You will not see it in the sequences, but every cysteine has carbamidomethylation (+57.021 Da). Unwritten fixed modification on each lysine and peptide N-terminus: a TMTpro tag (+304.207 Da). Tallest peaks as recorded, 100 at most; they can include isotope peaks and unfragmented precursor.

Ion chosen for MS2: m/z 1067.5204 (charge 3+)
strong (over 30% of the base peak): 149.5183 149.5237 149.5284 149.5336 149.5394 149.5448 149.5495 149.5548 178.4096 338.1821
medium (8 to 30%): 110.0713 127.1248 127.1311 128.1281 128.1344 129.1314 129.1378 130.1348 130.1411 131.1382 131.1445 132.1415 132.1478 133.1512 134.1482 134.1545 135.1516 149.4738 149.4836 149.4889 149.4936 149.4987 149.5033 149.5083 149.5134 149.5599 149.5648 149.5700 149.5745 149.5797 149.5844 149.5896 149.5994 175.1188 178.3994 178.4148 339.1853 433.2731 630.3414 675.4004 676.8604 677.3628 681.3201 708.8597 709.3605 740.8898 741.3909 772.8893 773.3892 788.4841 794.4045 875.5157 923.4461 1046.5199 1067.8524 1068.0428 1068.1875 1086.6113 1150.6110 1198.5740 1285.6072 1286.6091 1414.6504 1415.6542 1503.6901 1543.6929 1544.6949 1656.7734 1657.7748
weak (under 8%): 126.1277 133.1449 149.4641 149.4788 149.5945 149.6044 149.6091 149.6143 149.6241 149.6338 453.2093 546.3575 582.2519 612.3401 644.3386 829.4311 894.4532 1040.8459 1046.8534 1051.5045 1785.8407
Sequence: QIEISM[+15.9949]QHEQLEESFQELVEDYR (0.99)
Precursor mass error: +2.8 ppm | Intensity explained: 39% | Bonds covered: 21 of 22 | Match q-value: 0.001 | Protein: Histone acetyltransferase type B catalytic subunit (HAT1, O14929) | Species: Homo sapiens | Precursor neutral mass: 3199.539 Da | Specificity: one end was not made by the enzyme
Fragment annotation:
175.1188,y(1)
338.1821,y(2)
453.2093,y(3)
582.2519,y(4)
681.3201,y(5)
794.4045,y(6)
923.4461,y(7)
1051.5045,y(8)
1198.5740,y(9)
1285.6072,y(10)
1414.6504,y(11)
1543.6929,y(12)
1656.7734,y(13)
433.2731,b(1)
546.3575,b(2)
675.4004,b(3)
788.4841,b(4)
875.5157,b(5)
1150.6110,b(7)
644.3386,b(8)++
708.8597,b(9)++
772.8893,b(10)++
829.4311,b(11)++
1086.6113,b(7)-CH4SO
110.0713,imm(H)
126.1277,tag reporter
127.1248,tag reporter
127.1311,tag reporter
128.1281,tag reporter
128.1344,tag reporter
129.1314,tag reporter
129.1378,tag reporter
130.1348,tag reporter
130.1411,tag reporter
131.1382,tag reporter
131.1445,tag reporter
132.1415,tag reporter
132.1478,tag reporter
133.1449,tag reporter
133.1512,tag reporter
134.1482,tag reporter
134.1545,tag reporter
135.1516,tag reporter
339.1853,y(2) iso1
709.3605,b(9)++ iso1
773.3892,b(10)++ iso1
1286.6091,y(10) iso1
1415.6542,y(11) iso1
1544.6949,y(12) iso1
1657.7748,y(13) iso1

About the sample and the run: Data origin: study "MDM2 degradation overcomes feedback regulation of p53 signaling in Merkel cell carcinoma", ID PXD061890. Taxonomy: Homo sapiens. For digestion, trypsin was used. MS instrument: Orbitrap Fusion Lumos | fragmentation: HCD.